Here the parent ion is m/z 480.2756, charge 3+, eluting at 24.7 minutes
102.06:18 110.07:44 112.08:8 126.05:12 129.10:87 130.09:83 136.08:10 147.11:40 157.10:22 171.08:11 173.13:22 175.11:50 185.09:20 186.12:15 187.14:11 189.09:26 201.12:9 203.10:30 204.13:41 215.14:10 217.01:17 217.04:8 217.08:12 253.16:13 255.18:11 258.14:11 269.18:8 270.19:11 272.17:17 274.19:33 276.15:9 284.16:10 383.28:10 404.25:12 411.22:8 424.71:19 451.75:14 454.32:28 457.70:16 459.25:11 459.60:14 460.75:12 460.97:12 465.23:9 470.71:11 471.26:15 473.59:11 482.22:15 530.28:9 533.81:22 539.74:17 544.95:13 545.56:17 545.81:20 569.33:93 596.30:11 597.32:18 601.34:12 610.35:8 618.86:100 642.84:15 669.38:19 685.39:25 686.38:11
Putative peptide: TTVAARHGLQSLGK - firm, 99%
Monoisotopic mass: 1437.8052 Da
Share of listed intensity explained: 55%
Bond coverage: 7 of 13
From protein: Protein PRRC2C (Prrc2c, Q3TLH4)
Measured neutral mass: 1437.805 Da
Order not shown by the fragments: A5-Q10, S11-L12
Labelled peaks:
immonium H 110.07
y1-H2O 129.10
y1-NH3 130.09
y1 147.11
internal TV-CO 173.13
a2 175.11
b2-H2O 185.09
y2-H2O 186.12
internal TV 201.12
b2 203.10
y2 204.13
y5-NH3 2+ 258.14
b3-H2O 284.16
y4 404.25
y10 2+ 533.81
y11 2+ 569.33
y12-NH3 2+ 610.35
y12 2+ 618.86
y13 2+ 669.38
y7-NH3 685.39

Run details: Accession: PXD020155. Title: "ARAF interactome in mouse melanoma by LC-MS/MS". Source organism: Mus musculus. Conditions of this sample: strain: NRAS-mutated mouse melanoma cells; material: cultured melanoma cells; medium: HAM F-12 with 10% fetal bovine serum; extract: anti-ARAF immunoprecipitation, on-bead tryptic digest. Cleavage enzyme: trypsin. Instrument = Q Exactive HF-X; fragmentation = HCD.